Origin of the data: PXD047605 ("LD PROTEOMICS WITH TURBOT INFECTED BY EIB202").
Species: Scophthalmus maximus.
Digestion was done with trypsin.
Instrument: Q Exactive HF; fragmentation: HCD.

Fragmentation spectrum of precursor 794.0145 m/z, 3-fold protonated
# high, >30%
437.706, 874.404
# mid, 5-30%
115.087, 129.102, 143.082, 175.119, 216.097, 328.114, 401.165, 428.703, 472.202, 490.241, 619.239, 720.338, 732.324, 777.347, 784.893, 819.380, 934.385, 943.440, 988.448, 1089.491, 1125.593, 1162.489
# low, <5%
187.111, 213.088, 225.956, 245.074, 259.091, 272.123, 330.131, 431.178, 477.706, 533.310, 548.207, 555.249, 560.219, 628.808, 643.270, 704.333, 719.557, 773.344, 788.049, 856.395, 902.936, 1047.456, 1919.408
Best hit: AAEEAM[Oxidation]ISDLDETNPGTEWER 0.99
Modifications: oxidation on M6 | Elemental formula: C98H150N26O41S | Theoretical neutral mass: 2379.0172 Da | Cleavages seen: 16 of 20
Marked peaks:
115.087,a2
143.082,b2
175.119,y1
216.097,internal TN
259.091,internal EE
272.123,b3
330.131,internal AEE
401.165,b4
428.703,y7-H2O++
431.178,internal SDLD
437.706,y7++
472.202,b5
490.241,y3
619.239,b6
704.333,a7
720.338,y5
732.324,b7
777.347,y6
856.395,y7-H2O
874.404,y7
934.385,b9
988.448,y8
1047.456,b10
1089.491,y9
1162.489,b11